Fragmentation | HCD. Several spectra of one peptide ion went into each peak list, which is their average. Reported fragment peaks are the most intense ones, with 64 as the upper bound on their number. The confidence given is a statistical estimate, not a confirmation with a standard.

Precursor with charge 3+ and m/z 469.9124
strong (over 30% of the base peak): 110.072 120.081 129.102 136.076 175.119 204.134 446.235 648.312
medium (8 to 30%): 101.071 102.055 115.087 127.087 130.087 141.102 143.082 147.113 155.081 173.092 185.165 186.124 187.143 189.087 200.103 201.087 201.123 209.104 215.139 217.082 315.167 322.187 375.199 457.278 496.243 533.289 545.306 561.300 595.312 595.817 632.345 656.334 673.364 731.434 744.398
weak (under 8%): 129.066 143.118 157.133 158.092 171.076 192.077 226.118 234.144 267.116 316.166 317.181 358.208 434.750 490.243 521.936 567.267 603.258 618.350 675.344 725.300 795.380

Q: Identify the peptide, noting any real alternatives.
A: KSTP[+31.9898]FAAQVAAER (high, 99%)

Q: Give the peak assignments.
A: imm(Q) (101.071), imm(E) (102.055), imm(F) (120.081), y1-NH3 (158.092), y1 (175.119), b3 (317.181), y3 (375.199), y5 (545.306), y6-NH3 (656.334), y6 (673.364), y7 (744.398)

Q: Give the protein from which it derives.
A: Small ribosomal subunit protein uS11 (rpsK, P0A7R9), residues 57 to 69.

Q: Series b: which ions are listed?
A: b3.

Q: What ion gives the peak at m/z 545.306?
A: m/z: 545.306 | Ion: y5 | Description: the last 5 residues (VAAER), charge 1+